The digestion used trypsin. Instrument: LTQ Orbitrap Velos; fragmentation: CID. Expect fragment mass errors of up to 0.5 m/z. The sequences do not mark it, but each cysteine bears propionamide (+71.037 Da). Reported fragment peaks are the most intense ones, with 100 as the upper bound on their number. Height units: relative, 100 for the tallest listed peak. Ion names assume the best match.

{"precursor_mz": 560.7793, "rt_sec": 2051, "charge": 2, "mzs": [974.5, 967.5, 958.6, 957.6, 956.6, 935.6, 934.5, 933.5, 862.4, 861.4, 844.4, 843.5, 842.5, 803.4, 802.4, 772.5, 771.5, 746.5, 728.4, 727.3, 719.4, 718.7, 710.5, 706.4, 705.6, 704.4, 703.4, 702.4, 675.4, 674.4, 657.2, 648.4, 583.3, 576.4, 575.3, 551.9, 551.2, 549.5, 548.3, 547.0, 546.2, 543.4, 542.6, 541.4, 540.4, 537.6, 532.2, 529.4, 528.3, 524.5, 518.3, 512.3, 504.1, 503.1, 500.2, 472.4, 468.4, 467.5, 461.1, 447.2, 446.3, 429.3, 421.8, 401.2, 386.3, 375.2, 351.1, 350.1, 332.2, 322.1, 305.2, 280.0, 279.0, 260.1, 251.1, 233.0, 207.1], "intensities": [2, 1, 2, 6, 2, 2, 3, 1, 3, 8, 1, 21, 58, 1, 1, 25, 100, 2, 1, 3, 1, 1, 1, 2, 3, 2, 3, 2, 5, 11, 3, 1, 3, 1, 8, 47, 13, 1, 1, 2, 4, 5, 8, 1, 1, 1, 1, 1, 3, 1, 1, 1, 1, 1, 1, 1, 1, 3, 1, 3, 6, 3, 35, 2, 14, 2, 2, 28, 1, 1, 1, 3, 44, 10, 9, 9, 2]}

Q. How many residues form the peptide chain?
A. 10 amino acid residues.

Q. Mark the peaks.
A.
* 260.1 = y2 +LK
* 375.2 = y3 +D
* 446.3 = y4 +A
* 575.3 = y5 +E
* 674.4 = y6 +V
* 771.5 = y7 +P
* 386.3 = y7^2
* 842.5 = y8 +A
* 421.8 = y8^2
* 957.6 = y9 +D
* 279.0 = b2 +YD
* 350.1 = b3 +A
* 447.2 = b4 +P
* 546.2 = b5 +V
* 861.4 = b8 +EAD
* 528.3 = b5-H2O
* 251.1 = a2
* 551.9 = precursor-H2O^2
* 351.1 = b3 M+1
* 529.4 = b5-H2O M+1
* 547.0 = b5 M+1
* 576.4 = y5 M+1
* 772.5 = y7 M+1
* 843.5 = y8 M+1
* 862.4 = b8 M+1
* 958.6 = y9 M+1

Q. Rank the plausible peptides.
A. YDAPVEADLK (confidence 99%)

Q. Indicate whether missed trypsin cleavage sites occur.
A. Zero.

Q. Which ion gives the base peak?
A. Ion: y7. m/z: 771.5. Corresponds to the last 7 residues (PVEADLK), charge 1+.